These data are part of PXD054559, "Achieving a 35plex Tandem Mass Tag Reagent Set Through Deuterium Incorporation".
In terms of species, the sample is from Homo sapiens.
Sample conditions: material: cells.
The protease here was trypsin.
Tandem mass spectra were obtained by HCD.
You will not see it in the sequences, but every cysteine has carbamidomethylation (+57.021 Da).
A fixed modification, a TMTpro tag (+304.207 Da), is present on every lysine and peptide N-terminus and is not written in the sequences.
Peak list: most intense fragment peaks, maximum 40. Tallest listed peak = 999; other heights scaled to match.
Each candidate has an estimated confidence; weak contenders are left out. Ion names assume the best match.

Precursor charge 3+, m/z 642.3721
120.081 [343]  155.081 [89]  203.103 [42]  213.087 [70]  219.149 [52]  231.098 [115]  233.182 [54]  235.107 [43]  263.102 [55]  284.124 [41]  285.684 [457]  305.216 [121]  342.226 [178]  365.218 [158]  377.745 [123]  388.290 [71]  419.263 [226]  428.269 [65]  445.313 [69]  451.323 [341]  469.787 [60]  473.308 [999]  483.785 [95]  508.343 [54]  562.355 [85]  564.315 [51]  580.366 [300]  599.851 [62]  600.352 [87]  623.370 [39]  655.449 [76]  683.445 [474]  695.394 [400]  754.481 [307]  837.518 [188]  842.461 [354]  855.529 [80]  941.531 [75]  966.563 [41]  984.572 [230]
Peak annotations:
| m/z | ion |
|---|---|
| 451.323 | y1 +K |
| 580.366 | y2 +E |
| 695.394 | y3 +D |
| 842.461 | y4 +F |
| 941.531 | y5 +V |
| 473.308 | b2 +PA |
| 683.445 | b4 +PL |
| 754.481 | b5 +A |
| 855.529 | b6 +T |
| 984.572 | b7 +E |
| 562.355 | y2-H2O |
| 837.518 | b6-H2O |
| 966.563 | b7-H2O |
| 445.313 | a2 |
| 655.449 | a4 |
| 203.103 | int. TE-CO |
| 213.087 | int. TE-H2O |
| 231.098 | int. TE |
| 235.107 | int. FD-CO |
| 263.102 | int. FD |
| 120.081 | immonium F |
| 305.216 | tag ion |
Call: PAPLATEVFDEK [90%]
Formula: C76[13C]14H143N15[15N]4O26
Theoretical neutral mass: 1924.0803 Da
Precursor error: +7.4 ppm
Bonds covered: 9 of 11
Protein: A-kinase anchor protein 12 (AKAP12, Q02952)
Location: 396-407
Species: Homo sapiens
Measured neutral mass: 1924.094 Da